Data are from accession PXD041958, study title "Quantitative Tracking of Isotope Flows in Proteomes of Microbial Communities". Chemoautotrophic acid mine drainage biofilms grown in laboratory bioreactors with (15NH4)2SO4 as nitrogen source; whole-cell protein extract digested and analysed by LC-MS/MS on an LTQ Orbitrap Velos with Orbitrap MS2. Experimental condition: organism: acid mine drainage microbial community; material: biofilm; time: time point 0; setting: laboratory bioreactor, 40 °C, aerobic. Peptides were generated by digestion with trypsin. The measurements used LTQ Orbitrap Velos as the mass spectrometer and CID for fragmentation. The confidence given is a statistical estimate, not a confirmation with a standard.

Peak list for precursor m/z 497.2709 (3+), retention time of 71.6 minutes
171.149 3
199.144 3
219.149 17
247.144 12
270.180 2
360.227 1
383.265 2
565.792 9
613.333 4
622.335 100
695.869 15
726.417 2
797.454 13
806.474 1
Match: VFLDEVVAEANRK
Estimated confidence: 90%
Modified residues: none
Formula: C66H108N18O21
Monoisotopic mass: 1488.7936 Da
Precursor mass error: -1.9 ppm
Intensity explained: 90%
Order not shown by the fragments: D4-K13
Ion assignments: 171.149 [int. VV-28]; 199.144 [int. VV]; 219.149 [a2]; 247.144 [b2]; 270.180 [int. VVA]; 360.227 [b3]; 565.792 [y10(2+)]; 613.333 [y11-18(2+)]; 622.335 [y11(2+)]; 695.869 [y12(2+)]